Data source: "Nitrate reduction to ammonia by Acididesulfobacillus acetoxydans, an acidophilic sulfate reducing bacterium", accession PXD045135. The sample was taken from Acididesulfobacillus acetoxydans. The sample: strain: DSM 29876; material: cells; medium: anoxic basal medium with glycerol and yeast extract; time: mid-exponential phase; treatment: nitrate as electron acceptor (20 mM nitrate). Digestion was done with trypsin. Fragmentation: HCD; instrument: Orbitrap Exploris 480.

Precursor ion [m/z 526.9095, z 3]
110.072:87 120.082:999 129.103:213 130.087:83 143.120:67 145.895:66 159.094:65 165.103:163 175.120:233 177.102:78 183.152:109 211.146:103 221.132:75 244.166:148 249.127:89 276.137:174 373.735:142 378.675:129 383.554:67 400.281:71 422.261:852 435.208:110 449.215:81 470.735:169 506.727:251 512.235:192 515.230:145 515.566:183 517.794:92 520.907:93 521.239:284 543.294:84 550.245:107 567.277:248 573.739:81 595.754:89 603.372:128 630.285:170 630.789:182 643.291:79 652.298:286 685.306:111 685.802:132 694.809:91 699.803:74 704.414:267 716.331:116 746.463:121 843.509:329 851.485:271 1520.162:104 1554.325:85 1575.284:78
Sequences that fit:
1) FQLATGQLDNFMR, carrying a calcium ion in place of two protons (+37.947 Da) at an undetermined site, tentative
Neutral mass: 1577.707 Da
What each peak is: 120.082 [immonium F]; 175.120 [y1]; 276.137 [b2]; 520.907 [prec-H2O^3]; 521.239 [prec-NH3^3]; 543.294 [b5-H2O]; 550.245 [y4-NH3]; 567.277 [y4]; 595.754 [y10^2]; 643.291 [y11-H2O^2]; 652.298 [y11^2]; 716.331 [y12^2]